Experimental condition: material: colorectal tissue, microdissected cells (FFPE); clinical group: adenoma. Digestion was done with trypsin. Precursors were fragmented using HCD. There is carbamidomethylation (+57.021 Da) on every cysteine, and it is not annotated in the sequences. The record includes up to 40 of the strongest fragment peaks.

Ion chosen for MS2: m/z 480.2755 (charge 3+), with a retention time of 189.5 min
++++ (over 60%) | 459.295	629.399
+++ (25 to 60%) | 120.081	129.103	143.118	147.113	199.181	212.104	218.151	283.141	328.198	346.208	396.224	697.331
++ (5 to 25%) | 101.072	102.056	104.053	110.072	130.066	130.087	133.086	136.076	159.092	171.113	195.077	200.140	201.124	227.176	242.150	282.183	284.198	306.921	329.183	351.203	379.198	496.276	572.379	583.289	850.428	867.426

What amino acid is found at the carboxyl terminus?
K, lysine.

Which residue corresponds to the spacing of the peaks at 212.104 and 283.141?
Measured gap 71.037 versus residue mass 71.037: a match to alanine (A).

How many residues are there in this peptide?
It contains 13 residues.

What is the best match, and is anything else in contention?
* NPALWDLGIIQAK | high

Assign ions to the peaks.
147.113: y1, 218.151: y2, 346.208: y3, 459.295: y4, 572.379: y5, 629.399: y6, 212.104: b2, 283.141: b3, 396.224: b4, 697.331: b6, 129.103: y1-H2O, 130.087: y1-NH3, 200.140: y2-H2O, 201.124: y2-NH3, 328.198: y3-H2O, 329.183: y3-NH3, 195.077: b2-NH3, 379.198: b4-NH3, 143.118: internal LG-CO, 171.113: internal LG, 199.181: internal II-CO, 227.176: internal II, 242.150: internal IQ, 282.183: internal PAL, 284.198: internal LGI, 583.289: internal PALWD, 101.072: immonium Q, 159.092: immonium W

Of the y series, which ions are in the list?
y1, y2, y3, y4, y5 and y6.

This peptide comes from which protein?
Kinesin-like protein KIF13B (KIF13B, Q9NQT8), residues 962 to 974.